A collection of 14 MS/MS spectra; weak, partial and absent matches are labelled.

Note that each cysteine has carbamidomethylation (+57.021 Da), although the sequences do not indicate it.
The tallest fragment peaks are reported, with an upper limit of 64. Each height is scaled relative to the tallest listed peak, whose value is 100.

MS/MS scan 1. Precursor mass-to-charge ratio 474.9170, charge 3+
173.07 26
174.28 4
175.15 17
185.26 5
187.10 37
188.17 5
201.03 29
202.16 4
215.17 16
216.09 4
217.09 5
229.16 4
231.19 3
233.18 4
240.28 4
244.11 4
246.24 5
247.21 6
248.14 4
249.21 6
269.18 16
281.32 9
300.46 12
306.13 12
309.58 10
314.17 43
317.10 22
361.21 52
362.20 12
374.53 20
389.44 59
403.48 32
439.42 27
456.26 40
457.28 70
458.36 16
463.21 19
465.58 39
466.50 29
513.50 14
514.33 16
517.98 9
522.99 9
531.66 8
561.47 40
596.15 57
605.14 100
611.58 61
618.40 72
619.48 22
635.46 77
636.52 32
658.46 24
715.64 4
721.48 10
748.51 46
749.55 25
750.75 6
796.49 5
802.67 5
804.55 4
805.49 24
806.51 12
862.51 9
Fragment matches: y1 at 175.15 | a2 at 187.10 | b2 at 215.17 | y4^2+ at 281.32 | y2 at 361.21 | y2 isotope at 362.20 | b7^2+ at 403.48 | y3-18 at 456.26 | b10-18^2+ at 522.99 | y4 at 561.47 | y10^2+ at 605.14 | y5 at 618.40 | y5 isotope at 619.48 | b6 at 658.46 | y7-18 at 804.55 | b7 at 805.49 | b7 isotope at 806.51 | b8 at 862.51
Sequence: TIKEEGFGSLWR
Conf.: 0.60
Not ruled out: none
Neutral mass: 1421.729 Da

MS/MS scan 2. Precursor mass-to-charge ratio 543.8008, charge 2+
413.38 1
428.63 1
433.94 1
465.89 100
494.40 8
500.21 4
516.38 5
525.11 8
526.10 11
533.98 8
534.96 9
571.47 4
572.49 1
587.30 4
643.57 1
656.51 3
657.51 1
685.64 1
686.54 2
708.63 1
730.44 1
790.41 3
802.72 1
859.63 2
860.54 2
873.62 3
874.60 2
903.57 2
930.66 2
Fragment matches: y9^2+ at 465.89 | b5 at 500.21 | y5 at 516.38 | precursor-18^2+ at 534.96 | b6 at 571.47 | b6 isotope at 572.49 | y6 at 587.30 | y7 at 686.54
Sequence: GVPFVAPGNTK
Conf.: 0.75
Not ruled out: none
Neutral mass: 1085.587 Da

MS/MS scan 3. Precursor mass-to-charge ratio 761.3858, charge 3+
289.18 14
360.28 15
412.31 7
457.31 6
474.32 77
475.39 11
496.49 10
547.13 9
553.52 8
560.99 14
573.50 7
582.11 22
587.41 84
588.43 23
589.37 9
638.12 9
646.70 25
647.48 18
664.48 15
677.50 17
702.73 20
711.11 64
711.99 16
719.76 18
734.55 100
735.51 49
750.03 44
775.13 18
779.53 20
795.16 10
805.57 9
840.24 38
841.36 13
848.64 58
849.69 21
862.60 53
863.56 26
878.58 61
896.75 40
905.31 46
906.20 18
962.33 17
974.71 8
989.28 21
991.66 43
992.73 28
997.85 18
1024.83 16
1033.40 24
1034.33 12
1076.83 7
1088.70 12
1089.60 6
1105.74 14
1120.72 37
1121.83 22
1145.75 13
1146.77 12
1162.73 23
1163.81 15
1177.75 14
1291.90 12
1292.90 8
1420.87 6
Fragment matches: b9^2+ at 496.49 | b10^2+ at 553.52 | y11^2+ at 646.70 | b13^2+ at 711.11 | y6 at 734.55 | y6 isotope at 735.51 | b14^2+ at 775.13 | y7 at 862.60 | y7 isotope at 863.56 | b8 or y15^2+ at 878.58 | b9-17 at 974.71 | b9 at 991.66 | b9 isotope at 992.73 | y9-18 or b10-17 at 1088.70 | b10 at 1105.74 | y10 at 1177.75 | y11 at 1291.90 | y11 isotope at 1292.90 | b13 at 1420.87
Sequence: LRLSGGM[Oxidation]FINAMLQVENMNK
Conf.: 0.60
Not ruled out: none
Neutral mass: 2281.136 Da

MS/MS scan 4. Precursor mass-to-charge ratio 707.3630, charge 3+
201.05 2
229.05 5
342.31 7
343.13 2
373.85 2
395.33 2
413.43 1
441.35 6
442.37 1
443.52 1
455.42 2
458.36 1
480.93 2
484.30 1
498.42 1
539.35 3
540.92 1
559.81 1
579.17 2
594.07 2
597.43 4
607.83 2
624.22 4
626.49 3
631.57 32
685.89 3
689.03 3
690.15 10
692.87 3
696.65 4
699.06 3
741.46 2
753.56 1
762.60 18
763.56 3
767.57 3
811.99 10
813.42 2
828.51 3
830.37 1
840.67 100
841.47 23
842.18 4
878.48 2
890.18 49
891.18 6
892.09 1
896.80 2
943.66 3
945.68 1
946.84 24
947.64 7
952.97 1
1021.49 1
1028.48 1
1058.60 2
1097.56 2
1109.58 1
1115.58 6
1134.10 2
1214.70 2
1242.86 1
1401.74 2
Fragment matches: b2 at 229.05 | b3 at 342.31 | b4 at 441.35 | b4 isotope at 442.37 | b6 at 597.43 | y13^2+ at 624.22 | y19^3+ at 631.57 | y15^2+ at 762.60 | y16^2+ at 811.99 | y17^2+ at 840.67 | y18^2+ at 890.18 | y9-17 at 943.66 | y19^2+ at 946.84
Sequence: DILVGVNYASGAAGIRDESGR
Conf.: 0.90
Not ruled out: none
Explained intensity: 65%
Neutral mass: 2119.067 Da

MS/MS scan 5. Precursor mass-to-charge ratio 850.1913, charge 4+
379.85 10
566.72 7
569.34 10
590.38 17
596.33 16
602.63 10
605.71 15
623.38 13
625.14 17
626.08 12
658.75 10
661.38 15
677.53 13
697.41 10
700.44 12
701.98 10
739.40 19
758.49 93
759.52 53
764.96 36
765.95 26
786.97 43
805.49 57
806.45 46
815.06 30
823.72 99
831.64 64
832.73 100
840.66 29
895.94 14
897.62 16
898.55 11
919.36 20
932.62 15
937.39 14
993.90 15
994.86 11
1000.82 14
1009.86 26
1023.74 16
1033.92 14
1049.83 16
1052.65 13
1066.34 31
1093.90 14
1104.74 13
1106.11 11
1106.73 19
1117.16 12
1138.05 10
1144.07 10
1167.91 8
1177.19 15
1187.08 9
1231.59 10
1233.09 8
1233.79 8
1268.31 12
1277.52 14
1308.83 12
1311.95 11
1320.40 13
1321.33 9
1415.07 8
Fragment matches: none made
Sequence: unidentified
Neutral mass: 3396.736 Da

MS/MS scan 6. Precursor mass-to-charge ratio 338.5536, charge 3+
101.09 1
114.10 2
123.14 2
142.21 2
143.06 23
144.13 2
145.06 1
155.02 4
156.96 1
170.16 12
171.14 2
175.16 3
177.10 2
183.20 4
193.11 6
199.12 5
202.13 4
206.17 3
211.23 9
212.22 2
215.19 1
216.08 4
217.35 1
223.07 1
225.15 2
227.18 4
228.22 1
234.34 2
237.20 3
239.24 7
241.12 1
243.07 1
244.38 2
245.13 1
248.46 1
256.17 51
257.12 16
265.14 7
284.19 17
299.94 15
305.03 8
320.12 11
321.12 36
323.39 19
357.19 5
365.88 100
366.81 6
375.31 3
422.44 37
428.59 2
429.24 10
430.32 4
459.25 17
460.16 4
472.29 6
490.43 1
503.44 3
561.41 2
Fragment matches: none made
Sequence: no reliable match
Neutral mass: 1012.639 Da

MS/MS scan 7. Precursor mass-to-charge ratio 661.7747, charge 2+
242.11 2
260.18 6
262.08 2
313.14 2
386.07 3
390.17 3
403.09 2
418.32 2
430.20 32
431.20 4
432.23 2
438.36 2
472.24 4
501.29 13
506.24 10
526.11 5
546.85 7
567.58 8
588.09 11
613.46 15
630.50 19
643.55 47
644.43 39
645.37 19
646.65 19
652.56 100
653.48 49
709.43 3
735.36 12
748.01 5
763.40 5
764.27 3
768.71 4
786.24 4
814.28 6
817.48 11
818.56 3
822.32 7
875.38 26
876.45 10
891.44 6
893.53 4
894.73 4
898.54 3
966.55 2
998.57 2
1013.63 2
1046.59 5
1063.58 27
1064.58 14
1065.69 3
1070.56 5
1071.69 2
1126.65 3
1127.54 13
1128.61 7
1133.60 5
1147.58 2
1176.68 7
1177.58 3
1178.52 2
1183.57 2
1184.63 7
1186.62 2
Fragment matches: y4 at 430.20 | y4 isotope at 431.20 | y9^2+ at 438.36 | y5 at 501.29 | y6 at 588.09 | precursor-18^2+ at 652.56 | b6 at 735.36 | b7 at 822.32 | y9 at 875.38 | y9 isotope at 876.45 | b8 at 893.53 | y11 at 1133.60
Sequence: [Acetyl]-M[Oxidation]EETDASAPGEK
Conf.: 0.45
Not ruled out: none
Neutral mass: 1321.535 Da

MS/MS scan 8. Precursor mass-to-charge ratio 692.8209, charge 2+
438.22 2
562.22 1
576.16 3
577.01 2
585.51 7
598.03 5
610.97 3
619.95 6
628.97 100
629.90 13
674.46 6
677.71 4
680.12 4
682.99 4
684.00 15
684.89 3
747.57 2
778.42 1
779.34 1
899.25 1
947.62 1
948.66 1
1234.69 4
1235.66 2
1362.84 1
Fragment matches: none made
Sequence: unknown
Neutral mass: 1383.627 Da

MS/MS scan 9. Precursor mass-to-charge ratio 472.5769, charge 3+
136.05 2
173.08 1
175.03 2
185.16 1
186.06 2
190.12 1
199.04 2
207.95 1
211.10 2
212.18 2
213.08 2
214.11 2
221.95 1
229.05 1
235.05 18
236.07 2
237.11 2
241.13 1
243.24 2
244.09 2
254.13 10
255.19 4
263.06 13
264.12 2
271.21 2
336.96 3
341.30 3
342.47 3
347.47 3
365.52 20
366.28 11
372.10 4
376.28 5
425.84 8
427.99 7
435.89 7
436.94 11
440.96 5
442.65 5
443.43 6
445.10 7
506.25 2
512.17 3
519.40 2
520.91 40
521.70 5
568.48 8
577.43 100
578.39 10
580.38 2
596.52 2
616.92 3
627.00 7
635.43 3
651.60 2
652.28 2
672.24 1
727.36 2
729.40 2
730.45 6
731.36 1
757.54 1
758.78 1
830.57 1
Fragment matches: a2 at 235.05 | b2 at 263.06 | b3 at 376.28 | y9^2+ at 520.91 | y10^2+ at 577.43 | b11^2+ at 635.43 | y6 at 727.36
Sequence: YVLPSEDHTVQK
Conf.: 0.85
Not ruled out: none
Explained intensity: 46%
Neutral mass: 1414.709 Da

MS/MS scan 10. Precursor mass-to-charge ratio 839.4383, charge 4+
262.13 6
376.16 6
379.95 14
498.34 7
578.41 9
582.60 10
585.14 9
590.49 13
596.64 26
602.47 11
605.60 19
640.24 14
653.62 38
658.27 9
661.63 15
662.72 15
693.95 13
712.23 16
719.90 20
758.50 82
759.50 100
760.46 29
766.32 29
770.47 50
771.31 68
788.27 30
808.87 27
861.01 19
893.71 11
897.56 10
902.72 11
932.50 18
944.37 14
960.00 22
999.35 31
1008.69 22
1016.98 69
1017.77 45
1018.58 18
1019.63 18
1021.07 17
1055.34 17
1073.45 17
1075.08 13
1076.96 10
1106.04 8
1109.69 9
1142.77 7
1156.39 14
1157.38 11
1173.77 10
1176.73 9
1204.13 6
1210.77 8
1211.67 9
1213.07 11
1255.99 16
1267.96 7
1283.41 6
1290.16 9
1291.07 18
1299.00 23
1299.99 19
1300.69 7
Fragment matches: none made
Sequence: unassigned
Neutral mass: 3353.724 Da

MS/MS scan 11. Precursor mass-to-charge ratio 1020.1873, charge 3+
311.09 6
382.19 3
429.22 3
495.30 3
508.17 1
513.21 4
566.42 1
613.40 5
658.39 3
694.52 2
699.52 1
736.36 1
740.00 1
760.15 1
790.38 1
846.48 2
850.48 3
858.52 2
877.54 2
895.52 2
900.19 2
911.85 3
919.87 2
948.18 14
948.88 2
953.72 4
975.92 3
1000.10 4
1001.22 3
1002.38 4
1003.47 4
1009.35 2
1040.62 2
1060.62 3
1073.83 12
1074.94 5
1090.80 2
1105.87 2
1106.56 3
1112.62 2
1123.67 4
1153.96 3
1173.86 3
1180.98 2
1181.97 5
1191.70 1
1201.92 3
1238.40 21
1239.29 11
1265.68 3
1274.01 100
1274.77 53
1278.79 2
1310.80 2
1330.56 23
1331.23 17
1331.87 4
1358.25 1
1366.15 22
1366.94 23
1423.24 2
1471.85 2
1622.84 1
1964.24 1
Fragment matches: none made
Sequence: no confident match
Neutral mass: 3057.540 Da

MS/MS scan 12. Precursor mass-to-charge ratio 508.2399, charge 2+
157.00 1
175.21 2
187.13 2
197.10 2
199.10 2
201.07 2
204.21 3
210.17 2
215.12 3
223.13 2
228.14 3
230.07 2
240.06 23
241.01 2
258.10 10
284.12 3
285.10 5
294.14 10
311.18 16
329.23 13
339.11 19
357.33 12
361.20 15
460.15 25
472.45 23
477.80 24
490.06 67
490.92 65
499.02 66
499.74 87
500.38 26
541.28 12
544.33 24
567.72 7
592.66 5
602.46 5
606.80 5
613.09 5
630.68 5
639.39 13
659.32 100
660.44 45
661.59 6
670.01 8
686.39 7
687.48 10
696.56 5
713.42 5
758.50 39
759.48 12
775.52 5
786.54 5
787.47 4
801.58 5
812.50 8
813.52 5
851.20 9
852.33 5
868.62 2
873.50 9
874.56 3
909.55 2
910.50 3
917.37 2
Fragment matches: a2 at 230.07 | b2-18 at 240.06 | b2 at 258.10 | y2 at 294.14 | a3 at 329.23 | b3-18 at 339.11 | b3 at 357.33 | b4 at 472.45 | precursor-18^2+ at 499.02 | b5-18 at 541.28 | y4 at 544.33 | y5 at 659.32 | y5 isotope at 660.44 | y6 at 758.50 | y6 isotope at 759.48
Sequence: EQVDSYFK
Conf.: 0.65
Not ruled out: none
Neutral mass: 1014.465 Da

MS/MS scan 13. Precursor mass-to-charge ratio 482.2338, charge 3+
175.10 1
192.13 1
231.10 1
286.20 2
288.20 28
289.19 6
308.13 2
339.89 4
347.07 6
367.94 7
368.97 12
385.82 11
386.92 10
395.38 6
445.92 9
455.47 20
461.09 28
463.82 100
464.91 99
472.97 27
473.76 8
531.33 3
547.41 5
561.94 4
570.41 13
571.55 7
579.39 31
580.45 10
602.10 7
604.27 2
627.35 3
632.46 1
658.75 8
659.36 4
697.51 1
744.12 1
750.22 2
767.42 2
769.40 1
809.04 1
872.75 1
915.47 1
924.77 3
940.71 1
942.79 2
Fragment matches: none made
Sequence: no reliable match
Neutral mass: 1443.680 Da

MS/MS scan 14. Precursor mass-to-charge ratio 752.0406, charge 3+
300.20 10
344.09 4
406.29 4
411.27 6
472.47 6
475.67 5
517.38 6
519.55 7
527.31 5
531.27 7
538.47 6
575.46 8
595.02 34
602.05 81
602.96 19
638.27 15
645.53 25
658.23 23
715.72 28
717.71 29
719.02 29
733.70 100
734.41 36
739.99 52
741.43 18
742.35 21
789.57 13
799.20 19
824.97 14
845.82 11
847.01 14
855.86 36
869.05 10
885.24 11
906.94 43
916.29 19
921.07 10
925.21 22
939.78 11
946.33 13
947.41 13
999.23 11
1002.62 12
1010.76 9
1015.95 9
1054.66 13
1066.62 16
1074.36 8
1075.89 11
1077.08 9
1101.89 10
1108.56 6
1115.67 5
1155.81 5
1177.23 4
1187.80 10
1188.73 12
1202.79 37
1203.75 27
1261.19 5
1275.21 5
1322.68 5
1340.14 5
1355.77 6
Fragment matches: y4 at 406.29 | y5 at 519.55 | b5-18 at 527.31 | y11^2+ at 595.02 | y12^2+ at 645.53 | b6 at 658.23 | y13^2+ at 719.02 | y7-18 at 742.35 | y14^2+ at 799.20 | y15^2+ at 855.86 | b16^2+ at 925.21 | b8-18 at 947.41 | y17^2+ at 999.23 | b19^2+ at 1054.66 | b9 at 1066.62 | y11 at 1188.73
Sequence: SAVTWLCFTPDSEQIITASK
Conf.: 0.90
Not ruled out: none
Explained intensity: 27%
Neutral mass: 2253.100 Da

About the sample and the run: The sample was sourced from Populus tremula x Populus alba. The study asks whether poplar LYM2 paralogs and PcLYM2-2 splice variants are made as proteins and bind chitin. Leaf protein extracts of soil-grown grey poplar were enriched on chitin magnetic beads, and the pull-downs were separated by SDS-PAGE, digested in-gel and analysed by LC-MS/MS; there is no control group. Enzyme used for proteolysis: trypsin. Instrument of acquisition: LTQ Orbitrap Velos. Expect fragment mass errors of up to 0.5 m/z.